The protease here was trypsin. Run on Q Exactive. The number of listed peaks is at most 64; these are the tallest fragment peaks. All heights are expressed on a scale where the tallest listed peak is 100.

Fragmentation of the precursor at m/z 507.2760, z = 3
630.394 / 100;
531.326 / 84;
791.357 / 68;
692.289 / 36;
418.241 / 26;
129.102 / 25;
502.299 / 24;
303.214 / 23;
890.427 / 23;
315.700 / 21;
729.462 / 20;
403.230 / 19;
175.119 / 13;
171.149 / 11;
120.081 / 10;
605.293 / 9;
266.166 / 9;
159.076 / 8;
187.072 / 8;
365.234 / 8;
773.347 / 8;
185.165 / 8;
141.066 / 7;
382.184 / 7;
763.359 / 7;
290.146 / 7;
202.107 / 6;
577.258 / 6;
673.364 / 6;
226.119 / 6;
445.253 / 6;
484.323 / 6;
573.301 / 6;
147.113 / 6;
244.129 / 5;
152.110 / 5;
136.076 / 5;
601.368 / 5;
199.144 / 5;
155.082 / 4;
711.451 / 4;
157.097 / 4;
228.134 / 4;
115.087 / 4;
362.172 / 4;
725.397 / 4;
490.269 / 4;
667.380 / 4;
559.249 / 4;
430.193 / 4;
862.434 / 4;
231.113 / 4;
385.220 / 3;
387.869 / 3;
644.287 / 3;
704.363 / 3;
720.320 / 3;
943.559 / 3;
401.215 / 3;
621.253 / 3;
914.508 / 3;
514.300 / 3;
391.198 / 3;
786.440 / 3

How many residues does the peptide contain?
It has 13 residues.

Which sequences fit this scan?
* ADDKFDVVVLDRK - 0.99

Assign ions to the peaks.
{"630.394": "y5", "531.326": "y4", "791.357": "b7", "692.289": "b6", "418.241": "y3", "129.102": "y1-H2O", "303.214": "y2", "890.427": "b8", "315.700": "y5(2+)", "729.462": "y6", "171.149": "int. VV-CO", "120.081": "immonium F", "266.166": "y4(2+)", "159.076": "a2", "187.072": "b2", "365.234": "y6(2+)", "773.347": "b7-H2O", "763.359": "a7", "577.258": "b5", "445.253": "y11(3+)", "147.113": "y1", "244.129": "int. DK", "152.110": "y2(2+)", "199.144": "int. VV", "711.451": "y6-H2O", "362.172": "int. FDV", "490.269": "int. KFDV", "667.380": "y11(2+)", "559.249": "b5-H2O", "430.193": "b4", "862.434": "a8", "385.220": "int. LDR", "943.559": "y8", "401.215": "y3-NH3", "514.300": "y4-NH3", "391.198": "int. DKF"}